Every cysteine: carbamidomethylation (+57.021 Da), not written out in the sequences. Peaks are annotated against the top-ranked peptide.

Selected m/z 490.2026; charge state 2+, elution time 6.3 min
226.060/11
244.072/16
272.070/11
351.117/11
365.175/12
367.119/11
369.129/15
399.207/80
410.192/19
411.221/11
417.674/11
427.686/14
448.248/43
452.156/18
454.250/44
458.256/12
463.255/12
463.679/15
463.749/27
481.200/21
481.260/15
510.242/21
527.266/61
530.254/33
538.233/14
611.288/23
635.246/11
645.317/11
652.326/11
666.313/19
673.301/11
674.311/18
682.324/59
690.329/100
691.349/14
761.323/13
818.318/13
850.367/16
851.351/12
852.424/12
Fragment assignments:
399.207	y3 +SHR
527.266	y4 +Q
690.329	y5 +Y
850.367	y6 +C
510.242	y4-17
673.301	y5-17
272.070	b2-18
481.200	precursor-18(2+)
452.156	internal CYQ
Potential peptides:
- ECYQSHR - 99%
Mods: only the fixed ones | Monoisotopic mass: 978.3978 Da | Share of listed intensity explained: 38% | From protein: Programmed cell death 6-interacting protein (PDCD6IP, Q8WUM4) | Protein positions: 511-517 | Taxon: Homo sapiens | Precursor neutral mass: 978.391 Da

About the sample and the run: Sample organism: Homo sapiens. Recorded for this sample: material: esophagogastric junction tissue. Cleavage enzyme: trypsin. The experiment used autoflex as its mass spectrometer.